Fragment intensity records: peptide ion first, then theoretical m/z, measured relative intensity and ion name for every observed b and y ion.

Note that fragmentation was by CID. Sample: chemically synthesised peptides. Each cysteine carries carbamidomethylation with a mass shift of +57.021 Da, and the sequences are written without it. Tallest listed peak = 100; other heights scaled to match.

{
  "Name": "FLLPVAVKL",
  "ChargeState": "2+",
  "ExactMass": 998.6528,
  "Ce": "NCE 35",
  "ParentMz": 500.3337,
  "mass_to_charge": [260.20, 261.16, 265.19, 313.72, 359.27, 370.26, 374.24, 430.30, 434.79, 471.30, 529.37, 570.36, 626.42, 641.40, 739.51, 740.47, 852.59, 868.57],
  "ab": [15, 60, 1, 3, 2, 17, 32, 3, 4, 3, 1, 2, 100, 2, 62, 39, 1, 3],
  "annotation": ["y2", "b2", "y5²⁺", "y6²⁺", "y3", "y7²⁺", "b3", "y4", "b8²⁺", "b4", "y5", "b5", "y6", "b6", "y7", "b7", "y8", "b8"]
}

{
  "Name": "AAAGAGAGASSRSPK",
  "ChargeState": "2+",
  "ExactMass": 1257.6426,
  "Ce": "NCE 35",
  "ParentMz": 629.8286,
  "mass_to_charge": [214.12, 244.17, 271.14, 331.20, 399.20, 459.24, 487.30, 494.76, 523.27, 558.79, 574.33, 594.31, 661.36, 732.40, 772.36, 789.42, 860.46, 917.48, 928.46, 988.52, 1015.49, 1116.58],
  "ab": [10, 30, 8, 20, 29, 26, 41, 77, 100, 94, 26, 95, 55, 12, 17, 73, 28, 34, 20, 20, 41, 13],
  "annotation": ["b3", "y2", "b4", "y3", "b6", "y10²⁺", "y4", "y11²⁺", "y12²⁺", "y13²⁺", "y5", "y14²⁺", "y6", "y7", "b11", "y8", "y9", "y10", "b12", "y11", "b13", "y13"]
}

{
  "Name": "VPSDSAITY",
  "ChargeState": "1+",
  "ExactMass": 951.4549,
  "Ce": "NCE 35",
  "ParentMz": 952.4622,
  "mass_to_charge": [283.13, 284.16, 396.21, 399.19, 467.25, 486.22, 554.28, 557.26, 669.31, 670.34, 756.34, 771.39, 853.39],
  "ab": [1, 1, 1, 9, 1, 11, 4, 36, 1, 100, 2, 33, 10],
  "annotation": ["y2", "b3", "y3", "b4", "y4", "b5", "y5", "b6", "y6", "b7", "y7", "b8", "y8"]
}

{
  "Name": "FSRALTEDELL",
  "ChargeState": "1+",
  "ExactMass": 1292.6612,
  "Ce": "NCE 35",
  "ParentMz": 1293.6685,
  "mass_to_charge": [374.23, 391.21, 462.25, 489.26, 575.33, 618.30, 676.38, 719.35, 805.42, 832.43, 903.47, 920.45, 1049.49, 1059.57, 1146.60, 1162.57],
  "ab": [1, 1, 1, 1, 1, 1, 1, 1, 15, 1, 2, 100, 22, 5, 2, 9],
  "annotation": ["y3", "b3", "b4", "y4", "b5", "y5", "b6", "y6", "b7", "y7", "y8", "b8", "b9", "y9", "y10", "b10"]
}

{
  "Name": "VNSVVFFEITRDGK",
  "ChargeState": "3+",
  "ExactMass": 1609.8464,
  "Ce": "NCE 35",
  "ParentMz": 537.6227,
  "mass_to_charge": [204.13, 214.12, 238.13, 288.66, 301.15, 319.16, 345.20, 400.22, 409.72, 475.26, 483.26, 556.79, 576.31, 606.32, 646.36, 646.85, 655.86, 689.39, 699.37, 756.40, 793.42, 818.44, 922.47, 965.51, 1035.55, 1112.57, 1136.60, 1211.64, 1292.70, 1310.71],
  "ab": [3, 10, 1, 1, 2, 1, 1, 1, 1, 1, 3, 10, 1, 47, 1, 1, 15, 2, 100, 34, 1, 1, 1, 1, 1, 1, 1, 1, 1, 1],
  "annotation": ["y2", "b2", "y4²⁺", "y5²⁺", "b3", "y3", "y6²⁺", "b4", "y7²⁺", "y4", "y8²⁺", "y9²⁺", "y5", "y10²⁺", "b6", "b11²⁺", "y11²⁺", "y6", "y12²⁺", "y13²⁺", "b7", "y7", "b8", "y8", "b9", "y9", "b10", "y10", "b11", "y11"]
}

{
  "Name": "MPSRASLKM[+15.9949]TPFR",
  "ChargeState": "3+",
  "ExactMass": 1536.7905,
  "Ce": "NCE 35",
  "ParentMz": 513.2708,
  "mass_to_charge": [161.60, 175.12, 210.12, 229.10, 260.65, 272.14, 315.66, 316.13, 322.19, 334.17, 372.20, 398.21, 419.24, 436.24, 454.75, 472.23, 498.27, 520.29, 533.79, 543.27, 560.29, 611.84, 630.30, 655.36, 667.32, 682.35, 703.88, 743.39, 795.42, 871.48, 908.50, 995.53, 1018.52, 1066.57, 1119.56],
  "ab": [1, 2, 1, 1, 1, 1, 1, 1, 1, 3, 1, 5, 13, 12, 2, 1, 4, 10, 1, 1, 5, 1, 3, 13, 24, 4, 100, 17, 2, 10, 1, 1, 1, 1, 1],
  "annotation": ["y2²⁺", "y1", "y3²⁺", "b2", "y4²⁺", "b5²⁺", "b6²⁺", "b3", "y2", "y5²⁺", "b7²⁺", "y6²⁺", "y3", "b8²⁺", "y7²⁺", "b4", "y8²⁺", "y4", "y9²⁺", "b5", "b10²⁺", "y10²⁺", "b6", "y11²⁺", "y5", "b12²⁺", "y12²⁺", "b7", "y6", "b8", "y7", "y8", "b9", "y9", "b10"]
}

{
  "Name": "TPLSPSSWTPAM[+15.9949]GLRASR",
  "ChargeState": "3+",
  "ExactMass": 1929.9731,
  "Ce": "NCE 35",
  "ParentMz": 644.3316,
  "mass_to_charge": [199.11, 245.15, 262.15, 312.19, 330.20, 333.19, 399.22, 403.72, 439.24, 487.76, 496.28, 538.29, 583.31, 602.37, 631.33, 659.39, 670.34, 674.84, 718.36, 766.89, 799.90, 810.40, 835.42, 856.42, 866.94, 877.47, 878.94, 957.47, 974.52, 1054.52, 1075.57, 1125.56],
  "ab": [2, 1, 1, 7, 1, 1, 13, 1, 1, 2, 1, 4, 1, 1, 5, 1, 1, 4, 2, 100, 1, 46, 3, 1, 24, 1, 1, 1, 1, 1, 1, 1],
  "annotation": ["b2", "y4²⁺", "y2", "b3", "y6²⁺", "y3", "b4", "y7²⁺", "y8²⁺", "y9²⁺", "b5", "y10²⁺", "b6", "y5", "y11²⁺", "y6", "b7", "y12²⁺", "y13²⁺", "y14²⁺", "b15²⁺", "y15²⁺", "b16²⁺", "b8", "y16²⁺", "y8", "b17²⁺", "b9", "y9", "b10", "y10", "b11"]
}

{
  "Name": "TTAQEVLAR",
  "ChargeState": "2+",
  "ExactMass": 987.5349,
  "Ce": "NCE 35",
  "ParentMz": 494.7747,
  "mass_to_charge": [175.12, 203.10, 246.16, 274.14, 294.18, 358.21, 359.24, 393.73, 402.20, 444.25, 458.31, 531.24, 587.35, 630.31, 715.41, 743.39, 786.45, 814.43, 887.49],
  "ab": [21, 32, 33, 3, 1, 6, 42, 36, 14, 9, 41, 12, 62, 12, 49, 13, 100, 5, 2],
  "annotation": ["y1", "b2", "y2", "b3", "y5²⁺", "y6²⁺", "y3", "y7²⁺", "b4", "y8²⁺", "y4", "b5", "y5", "b6", "y6", "b7", "y7", "b8", "y8"]
}

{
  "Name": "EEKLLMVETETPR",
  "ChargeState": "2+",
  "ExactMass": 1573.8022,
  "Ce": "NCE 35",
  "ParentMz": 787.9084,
  "mass_to_charge": [272.17, 373.22, 416.21, 422.24, 481.73, 500.27, 502.26, 537.28, 538.28, 601.80, 603.31, 613.36, 652.33, 700.85, 723.39, 732.35, 744.40, 843.46, 962.46, 972.51, 1073.55, 1075.55, 1188.63, 1202.60, 1303.65, 1400.70, 1445.77],
  "ab": [11, 1, 1, 1, 1, 1, 2, 1, 1, 5, 100, 6, 27, 4, 34, 11, 4, 1, 1, 19, 1, 1, 1, 1, 8, 2, 15],
  "annotation": ["y2", "y3", "y7²⁺", "b7²⁺", "y8²⁺", "b4", "y4", "b9²⁺", "y9²⁺", "b10²⁺", "y5", "b5", "b11²⁺", "b12²⁺", "y12²⁺", "y6", "b6", "b7", "y8", "b8", "b9", "y9", "y10", "b10", "b11", "b12", "y12"]
}

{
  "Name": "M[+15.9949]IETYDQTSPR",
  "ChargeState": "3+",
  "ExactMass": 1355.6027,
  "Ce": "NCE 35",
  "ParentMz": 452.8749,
  "mass_to_charge": [136.59, 175.12, 180.11, 230.63, 261.13, 272.17, 294.66, 352.17, 359.20, 390.17, 460.25, 484.23, 491.22, 548.75, 588.31, 605.29, 654.28, 703.34, 769.31, 897.37, 998.41],
  "ab": [1, 10, 2, 8, 21, 32, 25, 29, 87, 16, 100, 8, 51, 7, 12, 20, 20, 4, 10, 3, 1],
  "annotation": ["y2²⁺", "y1", "y3²⁺", "y4²⁺", "b2", "y2", "y5²⁺", "y6²⁺", "y3", "b3", "y4", "y8²⁺", "b4", "y9²⁺", "y5", "y10²⁺", "b5", "y6", "b6", "b7", "b8"]
}